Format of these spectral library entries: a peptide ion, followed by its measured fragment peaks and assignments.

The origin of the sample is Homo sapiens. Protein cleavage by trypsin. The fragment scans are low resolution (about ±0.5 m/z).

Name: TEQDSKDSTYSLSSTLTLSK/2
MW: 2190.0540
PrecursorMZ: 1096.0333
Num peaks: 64
147.09 24 y1
203.17 27 a2
204.18 21
215.15 16
216.12 32 y2-18
231.09 47 b2
234.18 96 y2
244.08 41
313.10 15
331.13 27 a3
347.26 64 y3
359.12 29 b3
448.22 100 y4
449.21 21 y4 isotope
472.20 15
474.17 35 b4
543.24 15 b5-18
561.32 75 y5 or b5
562.27 17
654.31 15
662.41 34 y6
669.35 34
721.76 14
722.28 16
749.44 39 y7
786.35 20 b7-18
804.39 54 b7
805.29 19 b7 isotope
816.20 27 y15^2 or b15^2
836.50 78 y8
837.45 37 y8 isotope
859.41 23 y16^2
859.91 28
891.36 26 b8
949.53 26 y9
950.61 15 y9 isotope
972.52 26
972.94 21
980.97 19 y18^2
981.50 21
982.00 15
992.43 22 b9
1036.69 69 y10
1037.60 35 y10 isotope
1074.67 16
1078.44 20
1078.96 15
1086.99 35 p-18^2
1087.65 70
1088.47 15
1155.55 21 b10
1199.69 33 y11
1200.67 32 y11 isotope
1300.72 29 y12
1301.64 20 y12 isotope
1355.58 19 b12
1387.63 31 y13
1388.77 32 y13 isotope
1502.74 73 y14
1503.77 50 y14 isotope
1504.81 15
1630.81 20 y15 or b15
1631.86 17
1717.85 17 y16
Confidence: 0.99

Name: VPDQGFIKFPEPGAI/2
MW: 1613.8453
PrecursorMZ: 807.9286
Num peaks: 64
129.07 50
130.04 10
132.02 11 y1
136.08 30
147.05 11
155.03 22
157.03 14
159.01 12
169.08 20 a2
175.15 11
185.06 15 y2-18
187.03 13
197.15 20 b2
199.12 21
201.09 19
203.13 16 y2
207.08 12
213.12 18
215.06 14
216.99 13
226.08 43
227.11 32
229.14 14
235.08 11
242.08 10 y3-18
244.08 16
245.04 10
284.13 15 a3
311.19 10
326.15 11
329.18 13
339.17 13 y4-18
341.12 23
357.20 100 y4
358.16 27 y4 isotope
369.18 11
398.17 11
440.11 12 b4
452.14 14
502.15 11
546.04 11
566.08 10
582.35 12
583.34 22 y6
616.19 11
628.12 12
644.25 14 b6
658.27 15
730.33 14 y7
738.25 10
757.32 12 b7
758.32 15
799.31 10
836.33 15
858.34 19 y8
859.44 10 y8 isotope
971.50 13 y9
1016.27 11
1032.40 14 b9
1159.48 12
1160.53 13
1195.45 11
1258.59 18 b11
1259.52 14 b11 isotope
Confidence: 0.99

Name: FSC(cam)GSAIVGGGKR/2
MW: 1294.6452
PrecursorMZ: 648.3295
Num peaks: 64
119.06 6
120.07 37
126.00 8
129.10 41
133.01 20
136.06 5
147.01 5
159.00 9
173.07 9
175.11 19 y1
177.08 10
187.07 8
189.11 5
204.09 8
205.14 7
207.15 22 a2
218.07 6 b2-17
226.05 6
235.07 19 b2
248.07 7
258.02 7
286.04 6
288.14 6
305.09 12
358.11 7
361.12 6
376.15 6
377.10 24 b3-18
417.22 11 y4
444.07 5
445.11 10
451.16 17 y10^2
452.15 5 b4
474.21 84 y5
489.16 7
522.23 11 y11-18^2 or b5-17
531.26 77 y11^2
548.23 6
556.84 6
565.78 7 y12-18^2
573.33 100 y6
574.75 45 y12^2
576.16 7
580.30 5
592.22 11 b6-18
603.12 5
610.21 12 b6
619.40 6
630.44 18
639.26 35 p-18^2
639.83 8
676.27 5
686.41 57 y7
705.32 7 b7-18
723.25 7 b7
757.48 55 y8
794.38 8 a8
811.26 6
841.17 6
844.48 32 y9
901.54 81 y10
984.43 6
1061.59 36 y11
1148.54 13 y12
Confidence: 0.99

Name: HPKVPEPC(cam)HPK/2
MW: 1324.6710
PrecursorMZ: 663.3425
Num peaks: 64
129.08 57 y1-18
131.01 19
135.99 11
147.01 15 y1
159.09 26
175.03 18
226.11 23 y2-18
227.07 17
228.13 14
234.11 16
235.10 48 b2
244.14 33 y2
285.13 12
325.13 21
340.08 10
345.20 13 b3-18
371.09 15
428.13 12
444.20 12 b4-18
494.19 12
512.19 43
512.70 19
533.12 11
534.26 11
540.61 22
541.24 21 y4
546.24 14 y9^2
554.69 39
555.24 33
555.73 13
556.19 39
575.55 16
584.19 26
584.66 14
590.27 11
594.74 22
595.24 14
599.21 17
614.25 11
638.29 16 y5
645.22 14
645.62 12
646.17 11
654.31 100 p-18^2
654.78 71
655.29 20
667.28 17
684.19 25
794.31 13
797.39 22
864.33 45 y7
865.36 16 y7 isotope
892.84 19
893.41 19
894.36 11
895.35 31
963.31 11 y8
1023.45 25
1064.36 10 b9-18
1080.49 10
1081.50 13
1091.45 18 y9
1092.46 14 y9 isotope
1167.48 13
Confidence: 0.99

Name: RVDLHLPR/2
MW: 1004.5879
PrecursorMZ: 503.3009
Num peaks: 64
101.06 10
102.03 10
110.06 25 H immonium
112.09 11
120.16 17
129.09 66 a1
130.05 27
133.06 11
136.07 24
147.06 19
157.09 21 y1-18
158.08 12
159.11 31
169.12 10
173.09 18
175.10 40 y1
185.11 13
187.10 21
199.09 17
201.12 12
212.17 16
215.15 11
216.15 10
217.10 13
243.17 10
244.15 12
249.10 20
255.15 29 y2-17
256.10 10
260.19 12
272.20 23 y2
299.08 21
311.15 15
320.13 14
333.20 13
346.10 12
354.12 11 b3-17
371.21 54 b3
372.18 18 b3 isotope
385.31 10 y3
417.06 14
425.13 11
463.16 9
484.19 12 b4
485.20 17
486.24 18
494.19 13
494.77 100 p-18^2
495.29 45 p-17^2
594.73 9
595.19 10
602.29 11
621.36 18 b5
635.38 56 y5
636.38 18 y5 isotope
661.37 12
703.27 10
706.36 13
707.32 11
734.40 29 b6
735.30 12 b6 isotope
750.37 11 y6
790.33 14
849.44 19 y7
Confidence: 0.99

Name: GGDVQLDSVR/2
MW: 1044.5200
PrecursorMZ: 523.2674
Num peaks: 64
110.01 4
115.02 9 b2
116.03 4
120.08 5
129.17 12
130.07 5
136.04 6
147.00 5
158.03 9 y1-17
169.06 5
173.08 5
175.08 14 y1
183.09 4
185.08 9
186.04 4
187.14 22
197.07 5
201.10 4
211.08 4
213.15 5
214.16 4
215.05 6
228.11 10
230.10 64 b3
231.01 7
238.09 4
244.99 6
258.08 4
262.07 6
270.12 4
274.15 5 y2
283.10 9
301.15 45 a4
302.06 6
329.14 14 b4
340.16 5
341.12 7
350.13 12 y6-18^2
350.59 5
358.07 5
359.42 5
361.16 28 y3
362.23 4 y3 isotope
380.12 7
408.68 4 y7^2
414.60 5
429.10 4
457.17 5 b5
466.07 4
476.18 44 y4
477.21 9 y4 isotope
514.62 4
589.30 84 y5
590.27 26 y5 isotope
591.27 8
662.22 4
673.24 5
699.26 11 y6-18
700.35 28 y6-17
701.30 10 y6-17 isotope
717.31 100 y6
718.31 36 y6 isotope
719.18 4
816.39 8 y7
Confidence: 0.99